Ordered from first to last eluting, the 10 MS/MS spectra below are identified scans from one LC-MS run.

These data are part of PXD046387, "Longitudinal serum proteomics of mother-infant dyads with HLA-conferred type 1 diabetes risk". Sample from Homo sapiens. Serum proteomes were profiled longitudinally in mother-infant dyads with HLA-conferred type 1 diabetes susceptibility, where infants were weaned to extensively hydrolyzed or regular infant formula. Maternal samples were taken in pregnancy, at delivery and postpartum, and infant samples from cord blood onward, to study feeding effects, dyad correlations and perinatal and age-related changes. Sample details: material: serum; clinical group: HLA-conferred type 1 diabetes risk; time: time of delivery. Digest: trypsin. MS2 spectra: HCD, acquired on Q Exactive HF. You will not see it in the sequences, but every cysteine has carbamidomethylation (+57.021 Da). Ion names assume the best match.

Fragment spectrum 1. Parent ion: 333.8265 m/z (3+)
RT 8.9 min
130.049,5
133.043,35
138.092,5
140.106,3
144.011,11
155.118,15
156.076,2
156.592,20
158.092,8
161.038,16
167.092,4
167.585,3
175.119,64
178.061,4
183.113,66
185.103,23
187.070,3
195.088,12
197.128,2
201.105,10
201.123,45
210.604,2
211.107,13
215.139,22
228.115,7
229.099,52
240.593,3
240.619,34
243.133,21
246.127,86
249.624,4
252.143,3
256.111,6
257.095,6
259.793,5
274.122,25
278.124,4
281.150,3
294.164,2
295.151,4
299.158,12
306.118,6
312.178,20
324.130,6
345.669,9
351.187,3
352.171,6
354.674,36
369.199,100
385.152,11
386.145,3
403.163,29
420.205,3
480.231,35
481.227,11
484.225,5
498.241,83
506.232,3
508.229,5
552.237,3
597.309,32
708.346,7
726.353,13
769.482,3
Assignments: y1+ +R at 175.12 | y2+ +H at 312.18 | y2++ at 156.59 | y3+ +G at 369.20 | y3++ at 185.10 | y4+ +E at 498.24 | y4++ at 249.62 | y5+ +V at 597.31 | y5++ at 299.16 | y6+ +E at 726.35 | b2+ +CL at 274.12 | b3+ +E at 403.16 | y1-NH3+ at 158.09 | y2-NH3+ at 295.15 | y3-H2O+ at 351.19 | y3-NH3+ at 352.17 | y4-H2O+ at 480.23 | y4-H2O++ at 240.62 | y6-H2O+ at 708.35 | y6-H2O++ at 354.67 | b2-H2O+ at 256.11 | b3-H2O+ at 385.15 | b4-H2O+ at 484.23 | a1+ at 133.04 | a2+ at 246.13 | int. GH-CO at 167.09 | int. EG at 187.07 | int. GH at 195.09 | int. LE-CO at 215.14 | int. LE at 243.13 | int. EGH-H2O at 306.12 | int. EGH at 324.13
Putative IDs: {"CLEVEGHR": "99%"}
Source protein: Coagulation factor XII (F12, P00748); Species: Homo sapiens; Neutral mass: 998.458 Da

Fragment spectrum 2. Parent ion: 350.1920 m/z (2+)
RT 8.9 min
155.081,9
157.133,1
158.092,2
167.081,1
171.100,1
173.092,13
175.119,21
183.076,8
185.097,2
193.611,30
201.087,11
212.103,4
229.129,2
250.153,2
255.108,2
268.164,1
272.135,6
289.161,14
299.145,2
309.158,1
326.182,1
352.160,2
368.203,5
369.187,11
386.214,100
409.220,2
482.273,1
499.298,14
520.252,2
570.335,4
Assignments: y1+ +R at 175.12 | y3+ +GG at 289.16 | y4+ +P at 386.21 | y4++ at 193.61 | y5+ +L at 499.30 | y5++ at 250.15 | y6+ +A at 570.34 | b2+ +EA at 201.09 | y1-NH3+ at 158.09 | y3-NH3+ at 272.14 | y4-H2O+ at 368.20 | y4-NH3+ at 369.19 | y4-NH3++ at 185.10 | y5-NH3+ at 482.27 | b2-H2O+ at 183.08 | a2+ at 173.09 | int. PG at 155.08 | int. PGG at 212.10 | int. LPG at 268.16
Putative IDs: {"EALPGGR": "99%"}
Source protein: Nuclear receptor subfamily 0 group B member 1 (NR0B1, P51843); Species: Homo sapiens; Neutral mass: 698.369 Da

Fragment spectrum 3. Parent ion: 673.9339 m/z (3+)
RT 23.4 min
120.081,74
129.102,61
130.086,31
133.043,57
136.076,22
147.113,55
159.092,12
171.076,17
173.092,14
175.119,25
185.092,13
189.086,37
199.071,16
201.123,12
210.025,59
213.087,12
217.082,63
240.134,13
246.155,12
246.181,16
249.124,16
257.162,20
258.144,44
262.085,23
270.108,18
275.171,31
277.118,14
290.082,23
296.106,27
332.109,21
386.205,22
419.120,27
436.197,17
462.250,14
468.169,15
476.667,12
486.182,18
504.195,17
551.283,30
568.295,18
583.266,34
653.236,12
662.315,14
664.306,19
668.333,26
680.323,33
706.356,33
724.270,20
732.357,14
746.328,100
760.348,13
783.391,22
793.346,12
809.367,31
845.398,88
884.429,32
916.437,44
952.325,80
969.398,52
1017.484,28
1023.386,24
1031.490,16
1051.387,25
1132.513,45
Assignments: y1+ +K at 147.11 | y2+ +Q at 275.17 | y4+ +FE at 551.28 | y5+ +E at 680.32 | y6+ +E at 809.37 | y7+ +C at 969.40 | b8+ at 952.33 | b8++ at 476.67 | b9+ +V at 1051.39 | y1-H2O+ at 129.10 | y1-NH3+ at 130.09 | y2-H2O+ at 257.16 | y2-NH3+ at 258.14 | y3-H2O+ at 386.21 | y5-H2O+ at 662.32 | a1+ at 133.04 | a2+ at 296.11 | int. CEE at 419.12 | imm. F at 120.08 | imm. Y at 136.08
Putative IDs: {"CYFHDGDGVCEEFEQK": "90%"}
Source protein: Pappalysin-1 (PAPPA, Q13219); Species: Homo sapiens; Neutral mass: 2018.780 Da

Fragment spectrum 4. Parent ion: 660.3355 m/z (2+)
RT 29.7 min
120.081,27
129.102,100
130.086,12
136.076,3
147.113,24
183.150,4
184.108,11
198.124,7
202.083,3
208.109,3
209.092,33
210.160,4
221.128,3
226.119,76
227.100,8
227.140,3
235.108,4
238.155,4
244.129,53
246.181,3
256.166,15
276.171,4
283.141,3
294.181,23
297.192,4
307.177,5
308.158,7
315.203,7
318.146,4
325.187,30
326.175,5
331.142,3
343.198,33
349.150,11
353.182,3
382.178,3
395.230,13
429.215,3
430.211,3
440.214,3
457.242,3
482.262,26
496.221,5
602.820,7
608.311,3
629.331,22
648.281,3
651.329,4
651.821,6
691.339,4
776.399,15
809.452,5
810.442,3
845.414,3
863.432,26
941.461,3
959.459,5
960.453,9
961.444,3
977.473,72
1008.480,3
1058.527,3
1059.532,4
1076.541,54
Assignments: y1+ +K at 147.11 | y2+ +F at 294.18 | y3+ +T at 395.23 | y4+ +S at 482.26 | y5+ +F at 629.33 | y6+ +F at 776.40 | y7+ +S at 863.43 | y8+ +N at 977.47 | y9+ +V at 1076.54 | y10++ +K at 602.82 | b2+ +DK at 244.13 | b3+ +V at 343.20 | b4+ +N at 457.24 | b6+ +SF at 691.34 | y1-H2O+ at 129.10 | y1-NH3+ at 130.09 | y2-H2O+ at 276.17 | y7-H2O+ at 845.41 | y8-H2O+ at 959.46 | y8-NH3+ at 960.45 | y9-H2O+ at 1058.53 | b2-H2O+ at 226.12 | b2-NH3+ at 227.10 | b3-H2O+ at 325.19 | b3-NH3+ at 326.18 | b4-NH3+ at 440.21 | b9-H2O+ at 1008.48 | a3+ at 315.20 | prec-H2O++ at 651.33 | prec-NH3++ at 651.82 | int. NS at 202.08 | int. SF at 235.11 | int. NSF-H2O at 331.14 | int. NSF at 349.15 | int. SFF at 382.18 | int. NSFF at 496.22 | imm. F at 120.08 | y9-H2O+ iso1 at 1059.53
Putative IDs: {"DKVNSFFSTFK": "99%"}
Source protein: Apolipoprotein A-IV (APOA4, P06727); Species: Homo sapiens; Neutral mass: 1318.656 Da

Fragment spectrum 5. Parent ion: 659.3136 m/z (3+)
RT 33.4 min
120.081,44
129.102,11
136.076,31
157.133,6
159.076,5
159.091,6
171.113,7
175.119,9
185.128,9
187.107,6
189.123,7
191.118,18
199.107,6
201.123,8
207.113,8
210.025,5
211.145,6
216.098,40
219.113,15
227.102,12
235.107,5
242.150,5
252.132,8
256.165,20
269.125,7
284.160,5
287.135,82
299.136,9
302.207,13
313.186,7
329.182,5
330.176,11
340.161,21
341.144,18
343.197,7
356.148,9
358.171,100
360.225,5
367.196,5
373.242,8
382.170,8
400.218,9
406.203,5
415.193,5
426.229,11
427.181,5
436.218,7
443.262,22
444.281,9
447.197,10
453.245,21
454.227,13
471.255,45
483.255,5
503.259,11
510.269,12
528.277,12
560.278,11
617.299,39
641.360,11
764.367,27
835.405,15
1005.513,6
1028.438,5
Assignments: y1+ +R at 175.12 | y4+ +GSS at 406.20 | y5+ +P at 503.26 | y5++ at 252.13 | y6+ +G at 560.28 | y7+ +G at 617.30 | y8+ +F at 764.37 | y9+ +A at 835.41 | y11+ +GL at 1005.51 | b2+ +AF at 219.11 | b9+ at 1028.44 | a2+ at 191.12 | int. AGL at 242.15 | int. GGPG at 269.13 | int. GPGS at 299.14 | int. AGLA at 313.19 | int. PEEA at 427.18 | imm. F at 120.08 | imm. Y at 136.08
Putative IDs: {"AFYYPEEAGLAFGGPGSSR": "99%"}
Source protein: Dopamine beta-hydroxylase (DBH, P09172); Species: Homo sapiens; Neutral mass: 1974.919 Da

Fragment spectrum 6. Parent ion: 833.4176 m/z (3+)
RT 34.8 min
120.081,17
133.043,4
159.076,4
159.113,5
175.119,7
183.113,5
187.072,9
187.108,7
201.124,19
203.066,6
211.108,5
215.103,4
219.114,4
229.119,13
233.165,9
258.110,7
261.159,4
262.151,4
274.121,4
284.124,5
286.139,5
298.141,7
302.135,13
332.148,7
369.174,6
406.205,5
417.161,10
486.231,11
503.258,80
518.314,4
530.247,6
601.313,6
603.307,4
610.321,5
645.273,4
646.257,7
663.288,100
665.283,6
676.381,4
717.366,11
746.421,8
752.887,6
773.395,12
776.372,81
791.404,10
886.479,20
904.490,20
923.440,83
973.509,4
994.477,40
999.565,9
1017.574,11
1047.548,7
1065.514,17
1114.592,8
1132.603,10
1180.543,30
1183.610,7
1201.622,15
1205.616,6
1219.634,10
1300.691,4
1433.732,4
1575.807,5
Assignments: y1+ +R at 175.12 | y2+ +S at 262.15 | y4+ +GS at 406.21 | y5+ +P at 503.26 | y6+ +C at 663.29 | y6++ at 332.15 | y7+ +I at 776.37 | y8+ +F at 923.44 | y9+ +A at 994.48 | y10+ +A at 1065.51 | y11+ +D at 1180.54 | b2+ +EV at 229.12 | b3+ +G at 286.14 | b8+ at 791.40 | b9+ +I at 904.49 | b10+ +L at 1017.57 | b11+ +D at 1132.60 | b12+ +S at 1219.63 | b12++ at 610.32 | b14+ +VD at 1433.73 | b14++ at 717.37 | b15++ +A at 752.89 | b16+ +A at 1575.81 | y5-NH3+ at 486.23 | y6-H2O+ at 645.27 | y6-NH3+ at 646.26 | b2-H2O+ at 211.11 | b4-H2O+ at 369.17 | b8-H2O+ at 773.40 | b9-H2O+ at 886.48 | b10-H2O+ at 999.57 | b11-H2O+ at 1114.59 | b12-H2O+ at 1201.62 | b12-H2O++ at 601.31 | b13-H2O+ at 1300.69 | a2+ at 201.12 | int. GT at 159.08 | int. SV-CO at 159.11 | int. DA at 187.07 | int. SV at 187.11 | int. DS at 203.07 | int. VD at 215.10 | int. AF at 219.11 | int. FI-CO at 233.17 | int. DAA at 258.11 | int. FI at 261.16 | int. IC at 274.12 | int. DSV-H2O at 284.12 | int. DSV at 302.14 | int. DSVD at 417.16 | imm. F at 120.08 | imm. C(cam) at 133.04
Putative IDs: {"EVGTPHGIILDSVDAAFICPGSSR": "99%"}
Source protein: Hemopexin (HPX, P02790); Species: Homo sapiens; Neutral mass: 2497.231 Da

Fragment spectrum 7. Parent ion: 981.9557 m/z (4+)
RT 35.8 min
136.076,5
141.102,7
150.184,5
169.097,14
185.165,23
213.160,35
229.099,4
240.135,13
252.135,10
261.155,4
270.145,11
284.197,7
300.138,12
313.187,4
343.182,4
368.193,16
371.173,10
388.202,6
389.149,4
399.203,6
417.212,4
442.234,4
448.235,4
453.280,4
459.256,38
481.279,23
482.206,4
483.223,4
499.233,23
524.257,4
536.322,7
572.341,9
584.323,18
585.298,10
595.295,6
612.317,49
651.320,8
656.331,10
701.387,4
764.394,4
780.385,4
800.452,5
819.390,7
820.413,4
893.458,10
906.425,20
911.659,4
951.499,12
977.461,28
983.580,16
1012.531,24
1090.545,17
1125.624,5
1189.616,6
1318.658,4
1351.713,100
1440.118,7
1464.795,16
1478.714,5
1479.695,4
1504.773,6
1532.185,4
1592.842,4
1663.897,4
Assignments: y3+ +LCR at 448.24 | y4+ +H at 585.30 | y5+ +A at 656.33 | y6+ +Y at 819.39 | y7+ +S at 906.43 | y8+ +A at 977.46 | y9+ +I at 1090.55 | y10+ +V at 1189.62 | y11+ +E at 1318.66 | b2+ +VL at 213.16 | b3+ +A at 284.20 | y11-NH3++ at 651.32 | y13-H2O++ at 780.39 | a2+ at 185.17 | int. APA at 240.14 | int. PAT-H2O at 252.14 | int. PAT at 270.15 | int. VCE at 389.15 | int. PATF at 417.21 | int. ATFY at 483.22 | imm. Y at 136.08
Putative IDs: {"VLAPATFYAICQQDSCHQEQVCEVIASYAHLCR": "90%"}
Source protein: von Willebrand factor (VWF, P04275); Species: Homo sapiens; Neutral mass: 3923.794 Da

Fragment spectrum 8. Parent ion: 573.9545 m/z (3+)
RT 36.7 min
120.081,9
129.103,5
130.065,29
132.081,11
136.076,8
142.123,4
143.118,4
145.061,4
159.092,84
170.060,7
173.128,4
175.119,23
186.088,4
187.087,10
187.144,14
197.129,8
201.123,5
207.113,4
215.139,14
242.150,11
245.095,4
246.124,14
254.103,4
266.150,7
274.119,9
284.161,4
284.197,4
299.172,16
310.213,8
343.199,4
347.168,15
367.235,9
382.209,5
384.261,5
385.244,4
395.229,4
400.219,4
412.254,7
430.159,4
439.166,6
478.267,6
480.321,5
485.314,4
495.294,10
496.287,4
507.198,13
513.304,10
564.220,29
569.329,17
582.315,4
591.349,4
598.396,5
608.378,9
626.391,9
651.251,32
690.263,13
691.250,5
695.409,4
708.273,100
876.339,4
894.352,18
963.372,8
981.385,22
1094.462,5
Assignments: y1+ +R at 175.12 | y3+ +GD at 347.17 | y4+ +C at 507.20 | y4++ at 254.10 | y5+ +G at 564.22 | y6+ +S at 651.25 | y7+ +G at 708.27 | y8+ +W at 894.35 | y9+ +S at 981.39 | y10+ +I at 1094.46 | b2+ +LT at 215.14 | b5+ +LQG at 513.30 | b6+ +I at 626.39 | y4-H2O++ at 245.10 | y7-H2O+ at 690.26 | y7-NH3+ at 691.25 | y8-H2O+ at 876.34 | y8-NH3++ at 439.17 | y9-H2O+ at 963.37 | b2-H2O+ at 197.13 | b3-H2O+ at 310.21 | b5-H2O+ at 495.29 | b6-H2O+ at 608.38 | a2+ at 187.14 | a6+ at 598.40 | int. GS at 145.06 | int. IS-CO at 173.13 | int. QG at 186.09 | int. IS at 201.12 | int. LQ at 242.15 | int. SW-CO at 246.12 | int. SW at 274.12 | int. GII at 284.20 | int. LQG at 299.17 | int. TLQ at 343.20 | int. TLQG at 400.22 | int. LQGI at 412.25 | imm. W at 159.09
Putative IDs: {"LTLQGIISWGSGCGDR": "99%"}
Source protein: Coagulation factor XII (F12, P00748); Species: Homo sapiens; Neutral mass: 1718.842 Da

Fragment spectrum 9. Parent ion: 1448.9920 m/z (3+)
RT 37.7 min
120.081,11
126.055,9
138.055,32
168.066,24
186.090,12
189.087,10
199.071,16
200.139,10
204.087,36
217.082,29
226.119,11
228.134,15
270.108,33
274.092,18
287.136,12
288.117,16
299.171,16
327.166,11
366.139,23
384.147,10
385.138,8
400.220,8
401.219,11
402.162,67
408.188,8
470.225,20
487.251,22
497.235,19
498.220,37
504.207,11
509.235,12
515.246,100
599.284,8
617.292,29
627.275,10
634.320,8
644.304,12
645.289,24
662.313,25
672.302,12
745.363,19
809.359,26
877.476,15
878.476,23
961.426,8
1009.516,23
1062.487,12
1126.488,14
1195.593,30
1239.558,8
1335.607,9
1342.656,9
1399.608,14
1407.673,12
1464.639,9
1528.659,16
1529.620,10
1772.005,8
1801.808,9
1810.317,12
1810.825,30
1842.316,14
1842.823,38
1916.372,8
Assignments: y4+ at 408.19 | y5+ +T at 509.24 | y6+ +Y at 672.30 | y7+ +H at 809.36 | y10+ +TTD at 1126.49 | y11+ +L at 1239.56 | y12+ +C at 1399.61 | y13+ +E at 1528.66 | y32++ at 1842.32 | b2+ +DT at 217.08 | b3+ +A at 288.12 | b4+ +N at 402.16 | b5+ +L at 515.25 | b6+ +F at 662.31 | y7-CH4SO+ at 745.36 | y9-H2O++ at 504.21 | y10-CH4SO+ at 1062.49 | y13-CH4SO+ at 1464.64 | y32-CH4SO++ at 1810.32 | b2-H2O+ at 199.07 | b3-H2O+ at 270.11 | b4-H2O+ at 384.15 | b4-NH3+ at 385.14 | b5-H2O+ at 497.24 | b5-NH3+ at 498.22 | b6-H2O+ at 644.30 | b6-NH3+ at 645.29 | a2+ at 189.09 | a5+ at 487.25 | a6+ at 634.32 | int. NL-CO at 200.14 | int. PQ at 226.12 | int. NL at 228.13 | int. TAN at 287.14 | int. ANL at 299.17 | int. PQT at 327.17 | int. TANL at 400.22 | imm. F at 120.08 | y32-CH4SO++ iso1 at 1810.83 | y32++ iso1 at 1842.82
Putative IDs: {"DTANLFPQTSLTLHMWPDTEGTFNVECLTTDHYTGGM[+15.9949]K": "90%"}
Source protein: Ceruloplasmin (CP, P00450); Species: Homo sapiens; Neutral mass: 4343.954 Da

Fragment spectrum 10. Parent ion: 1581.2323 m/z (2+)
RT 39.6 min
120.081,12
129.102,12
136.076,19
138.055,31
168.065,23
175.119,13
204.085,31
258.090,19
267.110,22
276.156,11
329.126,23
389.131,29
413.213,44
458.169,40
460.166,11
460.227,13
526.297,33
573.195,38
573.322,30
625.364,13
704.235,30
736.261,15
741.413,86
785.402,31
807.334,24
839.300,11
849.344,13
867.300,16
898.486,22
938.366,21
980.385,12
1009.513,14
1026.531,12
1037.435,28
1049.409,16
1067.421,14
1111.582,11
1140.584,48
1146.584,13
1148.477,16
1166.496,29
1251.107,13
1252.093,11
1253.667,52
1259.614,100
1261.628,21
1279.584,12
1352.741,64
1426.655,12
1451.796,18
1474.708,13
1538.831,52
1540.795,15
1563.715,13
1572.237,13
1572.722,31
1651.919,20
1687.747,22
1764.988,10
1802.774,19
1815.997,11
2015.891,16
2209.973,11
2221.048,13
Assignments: y1+ +R at 175.12 | y4+ +NNG at 460.23 | y7+ +SME at 807.33 | y8+ +M at 938.37 | y9+ +V at 1037.44 | y10+ +E at 1166.50 | y11+ +L at 1279.58 | y12+ +F at 1426.66 | y14+ +FN at 1687.75 | y15+ +D at 1802.77 | y17+ +NV at 2015.89 | y19+ +GH at 2209.97 | b9+ at 1009.51 | b10+ +H at 1146.58 | b13+ +NVD at 1474.71 | y10-H2O+ at 1148.48 | prec-H2O++ at 1572.24 | prec-NH3++ at 1572.72 | imm. F at 120.08 | imm. Y at 136.08
Putative IDs: {"FPLYNLGFGHNVDFNFLEVMSMENNGR": "99%"}
Source protein: Inter-alpha-trypsin inhibitor heavy chain H1 (ITIH1, P19827); Species: Homo sapiens; Neutral mass: 3160.450 Da